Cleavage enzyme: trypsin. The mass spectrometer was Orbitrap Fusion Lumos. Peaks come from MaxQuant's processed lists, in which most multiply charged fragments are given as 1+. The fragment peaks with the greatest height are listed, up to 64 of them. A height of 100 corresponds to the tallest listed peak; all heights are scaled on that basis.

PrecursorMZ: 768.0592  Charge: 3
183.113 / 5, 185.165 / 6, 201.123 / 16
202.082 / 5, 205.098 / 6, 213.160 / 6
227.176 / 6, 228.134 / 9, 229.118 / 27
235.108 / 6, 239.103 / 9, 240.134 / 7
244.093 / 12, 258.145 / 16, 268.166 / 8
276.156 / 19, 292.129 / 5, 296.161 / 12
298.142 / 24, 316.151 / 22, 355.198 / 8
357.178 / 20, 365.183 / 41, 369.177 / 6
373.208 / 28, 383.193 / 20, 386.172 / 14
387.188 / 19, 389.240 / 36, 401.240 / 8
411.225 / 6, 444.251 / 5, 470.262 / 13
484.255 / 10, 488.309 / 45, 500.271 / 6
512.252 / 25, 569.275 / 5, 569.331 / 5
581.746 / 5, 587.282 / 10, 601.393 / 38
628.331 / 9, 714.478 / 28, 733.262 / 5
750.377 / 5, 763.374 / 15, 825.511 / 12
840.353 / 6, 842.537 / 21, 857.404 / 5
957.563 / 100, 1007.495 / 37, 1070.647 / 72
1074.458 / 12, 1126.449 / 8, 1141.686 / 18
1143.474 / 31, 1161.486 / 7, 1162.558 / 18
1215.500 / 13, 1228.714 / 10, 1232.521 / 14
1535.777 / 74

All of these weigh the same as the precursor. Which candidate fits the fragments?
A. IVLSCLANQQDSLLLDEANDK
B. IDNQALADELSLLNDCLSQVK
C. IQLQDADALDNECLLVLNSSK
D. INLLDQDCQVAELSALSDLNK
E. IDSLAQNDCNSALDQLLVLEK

Candidate E.

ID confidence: almost certain
Marked peaks:
185.165 internal-LV-CO
201.123 a2
202.082 internal-NS
213.160 internal-LV
227.176 internal-LL
229.118 b2
244.093 internal-DQ
258.145 y2-H2O
276.156 y2
298.142 b3-H2O
316.151 b3
357.178 internal-LDQ
387.188 internal-DSLA
389.240 y3
411.225 b4-H2O
470.262 internal-LDQL
488.309 y4
500.271 b5
601.393 y5
628.331 b6
714.478 y6
825.511 y7-NH3
842.537 y7
857.404 b8
957.563 y8
1070.647 y9
1074.458 b10
1141.686 y10
1143.474 b11-H2O
1161.486 b11
1215.500 b12-NH3
1228.714 y11
1232.521 b12